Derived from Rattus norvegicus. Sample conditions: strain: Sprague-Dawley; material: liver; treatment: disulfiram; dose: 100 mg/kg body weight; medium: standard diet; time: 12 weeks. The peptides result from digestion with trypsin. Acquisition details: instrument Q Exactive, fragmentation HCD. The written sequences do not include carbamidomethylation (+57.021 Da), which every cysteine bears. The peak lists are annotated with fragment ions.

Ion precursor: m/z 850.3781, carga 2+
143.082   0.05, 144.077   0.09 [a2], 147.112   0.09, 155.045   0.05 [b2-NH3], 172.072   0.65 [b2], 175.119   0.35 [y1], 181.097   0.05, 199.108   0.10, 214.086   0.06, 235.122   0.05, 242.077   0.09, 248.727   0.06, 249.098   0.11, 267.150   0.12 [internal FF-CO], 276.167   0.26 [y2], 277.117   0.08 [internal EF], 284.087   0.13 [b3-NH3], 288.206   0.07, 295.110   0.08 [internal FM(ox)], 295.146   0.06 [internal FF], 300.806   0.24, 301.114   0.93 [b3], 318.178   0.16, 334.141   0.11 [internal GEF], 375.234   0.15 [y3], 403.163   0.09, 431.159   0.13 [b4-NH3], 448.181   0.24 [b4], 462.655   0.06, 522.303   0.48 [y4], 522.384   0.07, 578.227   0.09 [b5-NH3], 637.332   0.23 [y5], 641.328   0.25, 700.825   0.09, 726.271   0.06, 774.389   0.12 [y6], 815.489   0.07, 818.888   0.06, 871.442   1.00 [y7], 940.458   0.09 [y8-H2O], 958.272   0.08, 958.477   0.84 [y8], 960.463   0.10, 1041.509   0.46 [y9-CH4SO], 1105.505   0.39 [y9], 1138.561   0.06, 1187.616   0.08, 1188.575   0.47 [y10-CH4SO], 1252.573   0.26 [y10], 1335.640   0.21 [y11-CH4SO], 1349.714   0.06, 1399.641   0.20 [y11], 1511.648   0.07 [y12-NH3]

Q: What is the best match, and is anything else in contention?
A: NGEFFM(ox)SPHDFVTR
Assignment confidence: very high

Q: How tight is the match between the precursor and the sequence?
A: Since the calculated m/z is 850.3803, the error works out to -2.6 ppm.

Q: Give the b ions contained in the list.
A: b2, b3 and b4.

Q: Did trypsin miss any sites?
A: It has none.

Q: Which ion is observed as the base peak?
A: The signal at m/z 871.442 corresponds to y7, namely the last 7 residues (PHDFVTR), charge 1+.